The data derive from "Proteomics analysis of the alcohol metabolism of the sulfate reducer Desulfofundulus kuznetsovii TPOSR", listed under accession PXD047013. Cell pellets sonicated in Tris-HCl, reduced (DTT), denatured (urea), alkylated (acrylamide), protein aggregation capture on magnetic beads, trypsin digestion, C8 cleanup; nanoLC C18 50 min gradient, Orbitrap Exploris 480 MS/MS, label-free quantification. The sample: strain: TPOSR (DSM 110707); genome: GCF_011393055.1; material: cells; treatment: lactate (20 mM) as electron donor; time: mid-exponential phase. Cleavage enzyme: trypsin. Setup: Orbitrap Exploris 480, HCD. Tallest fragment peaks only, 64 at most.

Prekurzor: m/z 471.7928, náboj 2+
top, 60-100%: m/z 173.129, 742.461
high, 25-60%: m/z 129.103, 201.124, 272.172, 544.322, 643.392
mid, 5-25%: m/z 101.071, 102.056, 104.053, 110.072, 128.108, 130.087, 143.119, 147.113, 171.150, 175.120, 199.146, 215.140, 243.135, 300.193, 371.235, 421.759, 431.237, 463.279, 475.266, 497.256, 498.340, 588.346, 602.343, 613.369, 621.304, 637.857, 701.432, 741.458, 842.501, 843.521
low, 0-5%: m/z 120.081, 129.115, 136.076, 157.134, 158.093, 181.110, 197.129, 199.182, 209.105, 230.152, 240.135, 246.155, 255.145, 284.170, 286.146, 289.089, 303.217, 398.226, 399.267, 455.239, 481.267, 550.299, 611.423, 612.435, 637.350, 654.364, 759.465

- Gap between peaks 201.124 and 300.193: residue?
  A residue mass of 99.068, that of valine (V), matches the observed gap of 99.069.

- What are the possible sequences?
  {"TVVVIQQR": "high, 98%"}

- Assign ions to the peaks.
  y6: 742.461
a2: 173.129
y5: 643.392
b2: 201.124
y4: 544.322
y1: 175.120
internal VV-CO: 171.150
b3: 300.193
precursor-NH3^2: 463.279
y3: 431.237
internal VV: 199.146
immonium Q: 101.071
immonium R: 129.115
y1-NH3: 158.093

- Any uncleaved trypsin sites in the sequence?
  Missed cleavages: none.